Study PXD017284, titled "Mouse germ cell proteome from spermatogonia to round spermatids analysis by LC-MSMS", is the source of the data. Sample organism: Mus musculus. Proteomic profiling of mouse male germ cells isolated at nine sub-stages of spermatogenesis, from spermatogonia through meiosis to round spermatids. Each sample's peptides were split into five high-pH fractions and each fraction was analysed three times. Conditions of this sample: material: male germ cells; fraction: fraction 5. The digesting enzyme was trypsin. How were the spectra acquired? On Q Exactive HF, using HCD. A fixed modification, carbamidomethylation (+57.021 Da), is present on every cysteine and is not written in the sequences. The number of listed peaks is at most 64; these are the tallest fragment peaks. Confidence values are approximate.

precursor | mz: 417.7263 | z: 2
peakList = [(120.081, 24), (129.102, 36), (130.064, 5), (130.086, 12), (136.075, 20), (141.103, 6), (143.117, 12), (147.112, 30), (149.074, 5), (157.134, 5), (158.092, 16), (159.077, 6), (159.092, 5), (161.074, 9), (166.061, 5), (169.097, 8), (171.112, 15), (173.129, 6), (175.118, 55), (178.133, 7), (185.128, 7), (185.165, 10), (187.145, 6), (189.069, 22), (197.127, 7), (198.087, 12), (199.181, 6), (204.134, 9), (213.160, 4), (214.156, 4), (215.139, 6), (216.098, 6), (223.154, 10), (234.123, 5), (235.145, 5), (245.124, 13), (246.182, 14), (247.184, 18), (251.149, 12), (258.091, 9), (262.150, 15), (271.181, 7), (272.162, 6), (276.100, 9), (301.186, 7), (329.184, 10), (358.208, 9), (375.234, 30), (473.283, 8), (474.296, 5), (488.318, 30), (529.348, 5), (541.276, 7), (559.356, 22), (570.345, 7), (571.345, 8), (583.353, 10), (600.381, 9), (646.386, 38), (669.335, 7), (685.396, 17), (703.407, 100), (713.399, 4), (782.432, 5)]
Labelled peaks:
| m/z | ion |
|---|---|
| 175.12 | y1 |
| 262.15 | y2 |
| 375.23 | y3 |
| 488.32 | y4 |
| 559.36 | y5 |
| 646.39 | y6 |
| 703.41 | y7 |
| 189.07 | b2 |
| 276.10 | b3 |
| 158.09 | y1-17 |
| 245.12 | y2-17 |
| 358.21 | y3-17 |
| 685.40 | y7-18 |
| 258.09 | b3-18 |
| 161.07 | a2 |
| 157.13 | int AL-28 |
| 159.08 | int SA |
| 185.13 | int AL |
| 198.09 | int GSA-18 |
| 216.10 | int GSA |
| 272.16 | int SAL |
Candidate: MGSALLSR - 0.99
Mods: none
Chemical formula: C34H63N11O11S
Calculated monoisotopic mass: 833.4429 Da
Precursor error: -5.8 ppm
Residues whose order the peaks leave open: none